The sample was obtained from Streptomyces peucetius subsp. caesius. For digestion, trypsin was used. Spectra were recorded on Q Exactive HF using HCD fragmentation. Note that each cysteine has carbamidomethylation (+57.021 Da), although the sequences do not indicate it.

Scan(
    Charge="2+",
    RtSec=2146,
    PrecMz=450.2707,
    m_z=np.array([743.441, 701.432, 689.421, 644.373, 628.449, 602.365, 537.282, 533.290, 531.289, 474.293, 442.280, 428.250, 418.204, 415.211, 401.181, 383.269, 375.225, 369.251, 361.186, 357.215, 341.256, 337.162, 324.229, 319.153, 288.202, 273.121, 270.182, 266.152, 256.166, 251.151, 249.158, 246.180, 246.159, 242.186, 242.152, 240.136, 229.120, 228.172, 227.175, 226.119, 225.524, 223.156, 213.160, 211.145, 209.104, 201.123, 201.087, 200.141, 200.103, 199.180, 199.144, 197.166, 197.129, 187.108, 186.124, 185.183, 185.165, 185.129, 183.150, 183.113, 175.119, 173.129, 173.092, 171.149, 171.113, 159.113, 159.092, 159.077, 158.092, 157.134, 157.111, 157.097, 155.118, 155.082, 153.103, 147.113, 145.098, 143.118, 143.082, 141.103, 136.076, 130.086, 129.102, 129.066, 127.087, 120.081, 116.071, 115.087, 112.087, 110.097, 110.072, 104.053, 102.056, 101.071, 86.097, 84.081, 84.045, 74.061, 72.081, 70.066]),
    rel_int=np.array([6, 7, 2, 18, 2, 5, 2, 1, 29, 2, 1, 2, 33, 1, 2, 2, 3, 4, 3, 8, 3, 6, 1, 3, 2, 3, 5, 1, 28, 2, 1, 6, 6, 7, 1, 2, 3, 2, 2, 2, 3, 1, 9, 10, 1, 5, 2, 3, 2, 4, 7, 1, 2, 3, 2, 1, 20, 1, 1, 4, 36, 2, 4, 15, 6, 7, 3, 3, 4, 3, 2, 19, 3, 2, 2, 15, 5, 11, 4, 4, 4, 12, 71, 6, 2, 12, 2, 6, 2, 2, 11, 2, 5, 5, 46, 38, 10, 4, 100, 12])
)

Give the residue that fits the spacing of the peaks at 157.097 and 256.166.
The residue mass of valine (V) is 99.068, which matches the gap of 99.069.

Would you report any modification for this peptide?
No, none.

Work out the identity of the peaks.
| m/z | ion |
|---|---|
| 175.12 | y(1) +R |
| 361.19 | y(3) +AD |
| 418.20 | y(4) +G |
| 531.29 | y(5) +I |
| 644.37 | y(6) +L |
| 743.44 | y(7) +V |
| 157.10 | b(2) +GV |
| 256.17 | b(3) +V |
| 369.25 | b(4) +L |
| 158.09 | y(1)-NH3 |
| 273.12 | y(2)-NH3 |
| 401.18 | y(4)-NH3 |
| 129.10 | a(2) |
| 228.17 | a(3) |
| 341.26 | a(4) |
| 101.07 | internal-GA-CO |
| 129.07 | internal-GA |
| 143.12 | internal-IG-CO |
| 171.11 | internal-IG |
| 171.15 | internal-VV-CO |
| 185.17 | internal-VL-CO |
| 199.14 | internal-VV |
| 199.18 | internal-LI-CO |
| 213.16 | internal-VL |
| 227.18 | internal-LI |
| 242.15 | internal-IGA |
| 383.27 | internal-VLIG |
| 72.08 | Imm-V |
| 86.10 | Imm-L/I |
| 112.09 | Imm-R-NH3 |

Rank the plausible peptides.
GVVLIGADR - secure, 98%

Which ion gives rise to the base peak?
The ion at m/z 72.081 is Imm-V, corresponding to the immonium ion of valine.